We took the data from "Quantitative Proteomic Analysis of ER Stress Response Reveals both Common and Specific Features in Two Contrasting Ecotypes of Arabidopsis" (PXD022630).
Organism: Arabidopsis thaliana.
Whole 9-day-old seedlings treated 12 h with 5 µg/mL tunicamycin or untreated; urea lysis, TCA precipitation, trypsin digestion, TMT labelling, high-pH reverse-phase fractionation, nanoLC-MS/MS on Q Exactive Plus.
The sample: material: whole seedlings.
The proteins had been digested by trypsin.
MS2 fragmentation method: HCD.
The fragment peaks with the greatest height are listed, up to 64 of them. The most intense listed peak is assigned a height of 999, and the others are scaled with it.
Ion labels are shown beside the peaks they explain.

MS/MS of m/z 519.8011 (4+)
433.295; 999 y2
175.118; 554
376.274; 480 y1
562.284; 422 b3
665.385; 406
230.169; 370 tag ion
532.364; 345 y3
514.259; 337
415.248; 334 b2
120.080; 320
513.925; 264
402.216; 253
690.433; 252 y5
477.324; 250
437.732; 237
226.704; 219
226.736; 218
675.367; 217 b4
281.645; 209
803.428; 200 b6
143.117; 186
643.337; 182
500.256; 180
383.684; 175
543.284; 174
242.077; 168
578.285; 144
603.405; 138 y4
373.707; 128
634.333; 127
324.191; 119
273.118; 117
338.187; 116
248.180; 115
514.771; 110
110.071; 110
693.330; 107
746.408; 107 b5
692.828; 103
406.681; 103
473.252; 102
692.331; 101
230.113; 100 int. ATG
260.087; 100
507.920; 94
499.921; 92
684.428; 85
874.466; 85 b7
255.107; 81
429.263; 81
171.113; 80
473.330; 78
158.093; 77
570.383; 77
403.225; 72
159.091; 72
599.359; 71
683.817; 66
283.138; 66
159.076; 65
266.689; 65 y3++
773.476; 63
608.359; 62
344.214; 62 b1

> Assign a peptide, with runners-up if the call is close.
[+229.1629]-NAM[+15.9949]LAGAATGAVLSAVGK[+229.1629]
Confidence in the match: firm

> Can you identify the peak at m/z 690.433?
The ion y5 accounts for m/z 690.433: the last 5 residues (SAVGK), charge 1+.

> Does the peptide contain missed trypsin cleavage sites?
It has none.

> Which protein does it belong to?
Outer envelope pore protein 16-1, chloroplastic (OEP161, Q9ZV24), residues 102 to 119.